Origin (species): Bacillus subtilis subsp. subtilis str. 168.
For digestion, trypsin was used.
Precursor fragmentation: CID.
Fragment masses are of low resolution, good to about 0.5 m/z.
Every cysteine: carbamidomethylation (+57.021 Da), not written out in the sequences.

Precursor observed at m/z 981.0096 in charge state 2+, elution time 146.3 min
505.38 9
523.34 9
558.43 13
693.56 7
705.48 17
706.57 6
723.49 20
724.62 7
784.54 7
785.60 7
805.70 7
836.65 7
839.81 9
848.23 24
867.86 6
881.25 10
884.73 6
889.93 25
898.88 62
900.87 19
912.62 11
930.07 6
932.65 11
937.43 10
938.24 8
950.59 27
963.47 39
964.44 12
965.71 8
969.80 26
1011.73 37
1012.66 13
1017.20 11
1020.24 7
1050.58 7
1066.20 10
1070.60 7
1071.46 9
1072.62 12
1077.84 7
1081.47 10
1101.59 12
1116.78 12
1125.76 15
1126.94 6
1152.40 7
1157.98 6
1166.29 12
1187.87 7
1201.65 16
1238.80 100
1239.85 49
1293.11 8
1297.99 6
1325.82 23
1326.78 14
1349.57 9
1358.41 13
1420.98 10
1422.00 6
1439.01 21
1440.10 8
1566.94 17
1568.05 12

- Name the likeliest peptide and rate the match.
  TFADLNHIVNLSLQQTF
How sure: 99%

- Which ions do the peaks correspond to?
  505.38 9 y4-H2O
523.34 9 y4
558.43 13 unassigned
693.56 7 unassigned
705.48 17 y6-H2O
706.57 6 y6-H2O iso1
723.49 20 y6
724.62 7 y6 iso1
784.54 7 unassigned
785.60 7 unassigned
805.70 7 unassigned
836.65 7 y7
839.81 9 unassigned
848.23 24 b15^2 or y15-H2O^2
867.86 6 unassigned
881.25 10 unassigned
884.73 6 unassigned
889.93 25 unassigned
898.88 62 b16^2
900.87 19 unassigned
912.62 11 b8
930.07 6 unassigned
932.65 11 y8-H2O
937.43 10 unassigned
938.24 8 unassigned
950.59 27 y8
963.47 39 unassigned
964.44 12 unassigned
965.71 8 unassigned
969.80 26 unassigned
1011.73 37 b9
1012.66 13 b9 iso1
1017.20 11 unassigned
1020.24 7 unassigned
1050.58 7 unassigned
1066.20 10 unassigned
1070.60 7 unassigned
1071.46 9 unassigned
1072.62 12 unassigned
1077.84 7 unassigned
1081.47 10 unassigned
1101.59 12 unassigned
1116.78 12 unassigned
1125.76 15 b10
1126.94 6 b10 iso1
1152.40 7 unassigned
1157.98 6 unassigned
1166.29 12 unassigned
1187.87 7 unassigned
1201.65 16 unassigned
1238.80 100 b11
1239.85 49 b11 iso1
1293.11 8 unassigned
1297.99 6 unassigned
1325.82 23 b12
1326.78 14 b12 iso1
1349.57 9 unassigned
1358.41 13 unassigned
1420.98 10 b13-H2O
1422.00 6 unassigned
1439.01 21 b13
1440.10 8 b13 iso1
1566.94 17 b14
1568.05 12 b14 iso1

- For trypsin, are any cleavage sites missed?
  It has none.